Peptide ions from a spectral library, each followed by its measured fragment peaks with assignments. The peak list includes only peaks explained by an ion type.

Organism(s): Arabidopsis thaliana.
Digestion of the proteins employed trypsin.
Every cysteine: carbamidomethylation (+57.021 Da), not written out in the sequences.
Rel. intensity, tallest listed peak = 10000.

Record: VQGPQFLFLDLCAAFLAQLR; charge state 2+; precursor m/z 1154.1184
[175.119,488] "y1"|[226.118,861] "int(PQ)"|[228.136,343] "b2"
[283.139,997] "int(QGP)"|[285.153,337] "b3"|[288.204,495] "y2"
[373.187,465] "int(PQF)"|[416.265,591] "y3"|[430.209,688] "int(GPQF)"
[486.274,364] "int(PQFL)"|[487.299,1085] "y4"|[493.246,318] "b5-NH3"
[600.379,967] "y5"|[657.335,662] "b6"|[747.452,1589] "y6"
[752.413,405] "b7-H2O"|[770.416,798] "b7"|[818.483,1077] "y7"
[889.526,1672] "y8"|[1012.544,375] "b9-H2O"|[1049.560,2495] "y9"
[1162.641,3191] "y10"|[1277.660,5312] "y11"|[1390.746,6152] "y12"
[1537.819,10000] "y13"|[1650.900,5269] "y14"|[2080.116,1510] "y18"
Match confidence: 0.99

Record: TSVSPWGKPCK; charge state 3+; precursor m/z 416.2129
[147.112,676] "y1"|[161.092,1542] "a2"|[189.087,1187] "b2"
[258.091,597] "int(PC)"|[284.141,635] "int(PW)"|[388.196,785] "y6^2"
[404.195,2627] "y3"|[436.725,10000] "y7^2"|[480.241,4111] "y8^2"
[573.289,666] "y10^2"|[589.311,2255] "y5"|[775.395,2339] "y6"
[872.446,1272] "y7"
Match confidence: 0.99

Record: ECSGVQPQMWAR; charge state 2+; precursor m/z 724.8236
[244.128,392] "int(SGV)"|[246.155,536] "y2"|[272.067,485] "b2-H2O"
[290.080,932] "b2"|[416.124,1338] "b4-H2O"|[432.235,526] "y3"
[515.189,696] "b5-H2O"|[563.279,605] "y4"|[788.385,10000] "y6"
[916.448,3474] "y7"|[1072.524,1483] "y9"|[1159.569,3708] "y10"
Match confidence: 0.99

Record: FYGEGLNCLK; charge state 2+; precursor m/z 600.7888
[147.113,633] "y1"|[283.143,5249] "a2"|[311.138,906] "b2"
[420.227,1076] "y3"|[534.275,1631] "y4"|[704.375,2040] "y6"
[890.442,10000] "y8"|[1053.494,2529] "y9"
Match confidence: 0.99

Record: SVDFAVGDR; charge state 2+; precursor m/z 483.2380
[159.113,7026] "a2"|[175.120,2439] "y1"|[187.108,1997] "b2"
[263.104,770] "int(DF)"|[302.134,1342] "b3"|[334.138,834] "int(DFA)"
[347.164,1255] "y3"|[446.231,1915] "y4"|[517.269,3162] "y5"
[664.344,3193] "y6"|[779.369,10000] "y7"
Match confidence: 0.99